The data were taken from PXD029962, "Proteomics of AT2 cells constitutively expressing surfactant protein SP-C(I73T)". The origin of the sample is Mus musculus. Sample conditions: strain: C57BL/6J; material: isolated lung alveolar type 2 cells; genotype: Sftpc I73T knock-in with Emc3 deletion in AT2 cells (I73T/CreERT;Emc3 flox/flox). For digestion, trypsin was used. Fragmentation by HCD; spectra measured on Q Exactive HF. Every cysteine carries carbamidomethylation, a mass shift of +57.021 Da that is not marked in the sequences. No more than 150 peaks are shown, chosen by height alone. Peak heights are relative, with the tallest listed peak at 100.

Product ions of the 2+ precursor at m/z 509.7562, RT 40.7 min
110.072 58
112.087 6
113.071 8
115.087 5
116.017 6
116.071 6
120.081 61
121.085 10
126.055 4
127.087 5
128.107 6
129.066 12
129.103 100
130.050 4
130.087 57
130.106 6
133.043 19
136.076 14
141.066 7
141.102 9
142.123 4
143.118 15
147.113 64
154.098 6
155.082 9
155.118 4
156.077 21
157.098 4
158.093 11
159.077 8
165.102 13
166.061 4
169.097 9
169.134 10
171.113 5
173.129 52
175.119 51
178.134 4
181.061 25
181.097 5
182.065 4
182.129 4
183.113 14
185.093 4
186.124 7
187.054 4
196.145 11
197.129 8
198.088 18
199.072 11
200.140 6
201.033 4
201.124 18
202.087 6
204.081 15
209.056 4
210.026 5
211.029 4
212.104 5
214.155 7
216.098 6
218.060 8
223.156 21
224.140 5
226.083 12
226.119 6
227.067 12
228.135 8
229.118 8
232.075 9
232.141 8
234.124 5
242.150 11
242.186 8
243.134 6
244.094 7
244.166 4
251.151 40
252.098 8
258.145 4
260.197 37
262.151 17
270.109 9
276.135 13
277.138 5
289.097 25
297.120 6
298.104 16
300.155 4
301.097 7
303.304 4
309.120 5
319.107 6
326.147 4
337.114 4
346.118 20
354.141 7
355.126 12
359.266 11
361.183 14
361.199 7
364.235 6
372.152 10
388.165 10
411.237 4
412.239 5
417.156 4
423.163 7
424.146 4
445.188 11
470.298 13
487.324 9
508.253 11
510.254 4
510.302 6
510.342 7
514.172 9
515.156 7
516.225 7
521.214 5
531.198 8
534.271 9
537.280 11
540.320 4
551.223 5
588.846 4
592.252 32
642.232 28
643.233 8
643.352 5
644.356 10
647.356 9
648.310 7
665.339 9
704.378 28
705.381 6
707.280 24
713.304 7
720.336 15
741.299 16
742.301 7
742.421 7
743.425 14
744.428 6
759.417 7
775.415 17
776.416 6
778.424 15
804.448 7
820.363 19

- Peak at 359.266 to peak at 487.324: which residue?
  Subtraction gives 128.058, which matches the residue mass of glutamine (Q) (128.059).

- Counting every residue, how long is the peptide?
  9 amino acid residues.

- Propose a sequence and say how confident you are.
  1. QDAGCQVLK, 99%

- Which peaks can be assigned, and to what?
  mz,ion
129.10,y1-H2O+
130.09,y1-NH3+
130.11,y1-H2O+ M+1
133.04,immonium C(cam)
147.11,y1+
216.10,a2+
226.08,b2-H2O+
227.07,b2-NH3+
242.19,y2-H2O+
244.09,b2+
244.17,y4++
260.20,y2+
289.10,int. AGC
297.12,b3-H2O+
298.10,b3-NH3+
346.12,int. GCQ
354.14,b4-H2O+
355.13,b4-NH3+
359.27,y3+
372.15,b4+
388.17,int. CQV
417.16,int. AGCQ
445.19,int. GCQV
470.30,y4-NH3+
487.32,y4+
514.17,b5-H2O+
515.16,b5-NH3+
642.23,b6-H2O+
643.23,b6-H2O+ M+1
647.36,y5+
704.38,y6+
705.38,y6+ M+1
741.30,b7-H2O+
742.30,b7-H2O+ M+1
775.42,y7+
776.42,y7+ M+1

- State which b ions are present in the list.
  b2 and b4.

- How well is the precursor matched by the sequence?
  From the calculated m/z, 509.7529, an error of +6.4 ppm follows.